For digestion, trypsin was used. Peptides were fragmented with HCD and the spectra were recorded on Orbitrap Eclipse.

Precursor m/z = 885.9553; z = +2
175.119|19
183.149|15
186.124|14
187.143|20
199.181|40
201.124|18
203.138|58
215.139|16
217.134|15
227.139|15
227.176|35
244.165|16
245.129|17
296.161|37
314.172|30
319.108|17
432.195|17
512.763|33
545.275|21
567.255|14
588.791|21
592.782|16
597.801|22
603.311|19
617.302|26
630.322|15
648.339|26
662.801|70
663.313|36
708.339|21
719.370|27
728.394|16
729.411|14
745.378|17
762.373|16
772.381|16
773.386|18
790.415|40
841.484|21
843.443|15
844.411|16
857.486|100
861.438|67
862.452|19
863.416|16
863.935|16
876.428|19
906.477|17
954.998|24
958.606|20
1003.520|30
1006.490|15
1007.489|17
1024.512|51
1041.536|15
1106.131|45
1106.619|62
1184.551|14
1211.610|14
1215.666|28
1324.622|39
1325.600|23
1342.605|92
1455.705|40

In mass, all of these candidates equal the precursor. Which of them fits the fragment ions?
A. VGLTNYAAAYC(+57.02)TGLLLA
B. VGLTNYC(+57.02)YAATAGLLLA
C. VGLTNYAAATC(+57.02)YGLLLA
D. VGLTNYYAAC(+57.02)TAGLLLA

VGLTNYAAAYC(+57.02)TGLLLA, listed as A. b and y ions matched to peaks: 9 for A, 4 for B, 7 for C and 4 for D.

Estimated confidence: near certain
Ions assigned: 203.14 y2; 319.11 C(+57.02)TG internal; 432.20 C(+57.02)TGL internal; 630.32 b6-H2O; 648.34 b6; 719.37 b7; 729.41 y7-H2O; 773.39 b8-NH3; 790.42 b8; 843.44 b9-H2O; 844.41 b9-NH3; 861.44 b9; 1006.49 b10-H2O; 1007.49 b10-NH3; 1024.51 b10; 1184.55 b11; 1324.62 b13-H2O; 1325.60 b13-NH3; 1342.61 b13; 1455.71 b14